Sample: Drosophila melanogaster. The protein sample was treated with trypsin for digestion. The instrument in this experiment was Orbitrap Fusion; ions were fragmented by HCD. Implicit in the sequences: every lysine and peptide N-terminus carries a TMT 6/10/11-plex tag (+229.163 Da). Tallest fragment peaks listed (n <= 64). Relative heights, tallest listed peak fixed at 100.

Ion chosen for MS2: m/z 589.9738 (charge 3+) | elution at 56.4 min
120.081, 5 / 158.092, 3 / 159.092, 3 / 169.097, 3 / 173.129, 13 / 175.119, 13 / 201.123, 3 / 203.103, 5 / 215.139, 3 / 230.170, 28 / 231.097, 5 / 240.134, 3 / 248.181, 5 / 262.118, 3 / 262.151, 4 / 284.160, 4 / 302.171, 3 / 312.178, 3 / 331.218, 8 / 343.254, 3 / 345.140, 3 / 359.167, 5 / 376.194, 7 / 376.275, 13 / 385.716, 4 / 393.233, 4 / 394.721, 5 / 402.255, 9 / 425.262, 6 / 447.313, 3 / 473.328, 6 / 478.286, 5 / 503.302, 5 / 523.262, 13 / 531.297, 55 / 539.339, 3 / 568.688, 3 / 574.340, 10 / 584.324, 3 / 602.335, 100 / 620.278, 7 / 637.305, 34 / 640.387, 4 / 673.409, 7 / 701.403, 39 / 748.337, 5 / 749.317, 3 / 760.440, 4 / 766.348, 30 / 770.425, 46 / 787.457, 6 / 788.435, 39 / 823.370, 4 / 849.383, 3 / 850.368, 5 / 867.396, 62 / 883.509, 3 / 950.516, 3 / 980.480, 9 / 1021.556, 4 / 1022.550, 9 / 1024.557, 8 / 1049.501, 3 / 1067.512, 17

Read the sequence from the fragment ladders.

The uncharged mass of the precursor at m/z 589.9738 (3+) is 1766.900 Da.

y series | from C-terminus | start H2O + H+ (19.018):
y1 175.119: +156.101 = R
y2 262.151: +87.032 = S
y3 376.194: +114.043 = N
y4 523.262: +147.068 = F
y5 637.305: +114.043 = N
y6 766.348: +129.043 = E
y7 867.396: +101.048 = T
y8 980.480: +113.084 = L/I
y9 1067.512: +87.032 = S
Delta (MH+ - last y): 700.39 = an unresolved gap

b ions in order from the N-terminus, measured from a proton (1.007):
b1 331.218: +330.211 = T with the terminal +229.16
b2 402.255: +71.037 = A
b3 531.297: +129.042 = E
b4 602.335: +71.038 = A
b5 701.403: +99.068 = V
b6 788.435: +87.032 = S

matched_peptide = TAEAVSITENFNSR; calculated_mass = 1766.900 Da. Telling L from I takes more than these masses.

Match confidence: 99%
Identified fragments:
immonium F 120.081
y1-NH3+ 158.092
internal SI-CO 173.129
y1+ 175.119
internal SI 201.123
internal TE-CO 203.103
internal IT 215.139
tag ion 230.170
internal TE 231.097
internal NF 262.118
y2+ 262.151
internal SIT-H2O 284.160
internal SIT 302.171
b1+ 331.218
internal TEN 345.140
y3-NH3+ 359.167
y3+ 376.194
b2+ 402.255
a3+ 503.302
y4+ 523.262
b3+ 531.297
a4+ 574.340
b4-H2O+ 584.324
b4+ 602.335
y5-NH3+ 620.278
y5+ 637.305
a5+ 673.409
b5+ 701.403
y6-H2O+ 748.337
y6-NH3+ 749.317
a6+ 760.440
y6+ 766.348
b6-H2O+ 770.425
b6+ 788.435
y7-H2O+ 849.383
y7-NH3+ 850.368
y7+ 867.396
b7-H2O+ 883.509
y8+ 980.480
y9-H2O+ 1049.501
y9+ 1067.512